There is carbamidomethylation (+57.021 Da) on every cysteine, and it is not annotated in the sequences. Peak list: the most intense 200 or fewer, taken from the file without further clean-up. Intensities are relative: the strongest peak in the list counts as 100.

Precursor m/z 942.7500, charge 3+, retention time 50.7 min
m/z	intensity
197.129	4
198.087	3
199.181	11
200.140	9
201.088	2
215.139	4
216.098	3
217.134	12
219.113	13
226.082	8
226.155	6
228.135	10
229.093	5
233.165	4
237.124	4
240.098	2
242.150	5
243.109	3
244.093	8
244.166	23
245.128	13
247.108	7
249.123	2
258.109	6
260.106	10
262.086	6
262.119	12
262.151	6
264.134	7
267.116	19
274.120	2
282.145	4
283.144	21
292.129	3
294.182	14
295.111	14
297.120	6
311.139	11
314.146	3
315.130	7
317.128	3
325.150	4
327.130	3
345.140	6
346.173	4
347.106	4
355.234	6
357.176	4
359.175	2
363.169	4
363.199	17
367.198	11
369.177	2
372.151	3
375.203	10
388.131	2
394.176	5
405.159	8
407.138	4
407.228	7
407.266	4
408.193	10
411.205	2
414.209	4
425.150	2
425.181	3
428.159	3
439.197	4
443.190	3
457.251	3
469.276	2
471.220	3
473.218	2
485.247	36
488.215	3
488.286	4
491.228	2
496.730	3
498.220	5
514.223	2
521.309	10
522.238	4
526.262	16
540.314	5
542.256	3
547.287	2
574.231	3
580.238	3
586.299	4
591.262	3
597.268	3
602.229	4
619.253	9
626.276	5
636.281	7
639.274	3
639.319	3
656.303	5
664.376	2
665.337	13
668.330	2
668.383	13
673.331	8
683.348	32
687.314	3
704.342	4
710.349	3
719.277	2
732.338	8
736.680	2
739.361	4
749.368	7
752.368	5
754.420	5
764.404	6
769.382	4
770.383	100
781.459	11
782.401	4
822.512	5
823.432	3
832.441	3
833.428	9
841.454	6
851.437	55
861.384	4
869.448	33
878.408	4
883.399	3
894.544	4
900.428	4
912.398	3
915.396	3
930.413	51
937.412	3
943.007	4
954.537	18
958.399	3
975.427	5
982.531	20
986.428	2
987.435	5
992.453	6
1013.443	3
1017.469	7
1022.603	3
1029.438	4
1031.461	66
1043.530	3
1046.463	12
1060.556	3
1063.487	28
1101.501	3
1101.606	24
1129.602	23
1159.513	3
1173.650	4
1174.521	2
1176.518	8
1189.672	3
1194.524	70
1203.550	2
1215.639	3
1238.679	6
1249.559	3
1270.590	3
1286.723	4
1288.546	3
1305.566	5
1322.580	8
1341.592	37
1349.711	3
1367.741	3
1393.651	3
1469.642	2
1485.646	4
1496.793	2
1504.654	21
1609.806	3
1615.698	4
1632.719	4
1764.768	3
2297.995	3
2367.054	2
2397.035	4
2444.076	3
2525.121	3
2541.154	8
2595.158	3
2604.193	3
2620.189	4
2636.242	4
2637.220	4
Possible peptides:
- YMLNNIENAMQYFYTCPFYTSR | 99%
Mods: only the fixed ones
Elemental formula: C128H180N30O37S3
Monoisotopic mass: 2825.2288 Da
Precursor error: -0.2 ppm
Explained intensity: 49%
Backbone bonds with an ion: 19 of 21
Protein: Mediator of RNA polymerase II transcription subunit 6 (MED6, Q8IKE0)
Residues: 28-49
Species: Plasmodium falciparum
Precursor neutral mass: 2825.228 Da
Ion assignments:
262.151  y2+
363.199  y3+
526.262  y4+
673.331  y5+
770.383  y6+
930.413  y7+
1031.461  y8+
1341.592  y10+
1504.654  y11+
295.111  b2+
408.193  b3+
522.238  b4+
636.281  b5+
749.368  b6+
878.408  b7+
992.453  b8+
1063.487  b9+
1194.524  b10+
1322.580  b11+
1485.646  b12+
1632.719  b13+
346.173  y3-NH3+
656.303  y5-NH3+
752.368  y6-H2O+
912.398  y7-H2O+
1013.443  y8-H2O+
619.253  b5-NH3+
732.338  b6-NH3+
861.384  b7-NH3+
975.427  b8-NH3+
1046.463  b9-NH3+
1176.518  b10-H2O+
1305.566  b11-NH3+
1615.698  b13-NH3+
267.116  a2+
200.140  int LN-CO
216.098  int EN-CO
217.134  int PF-CO
226.082  int EN-H2O
228.135  int LN
229.093  int NN
244.093  int EN
245.128  int PF
260.106  int MQ
262.086  int TC
264.134  int QY-CO
283.144  int YF-CO
292.129  int QY
297.120  int ENA-H2O
311.139  int YF
315.130  int ENA
317.128  int NAM
357.176  int NIE
359.175  int MLN
405.159  int CPF
407.138  int YTC-H2O
425.150  int YTC
439.197  int QYF
471.220  int NNIE
473.218  int MLNN

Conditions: Taxon: Plasmodium falciparum 3D7. Sample details: strain: 3D7; genotype: PfMed31 HA-tagged; treatment: bait: PfMed31-HA. Proteolysis: trypsin. The measurements were made on Q Exactive.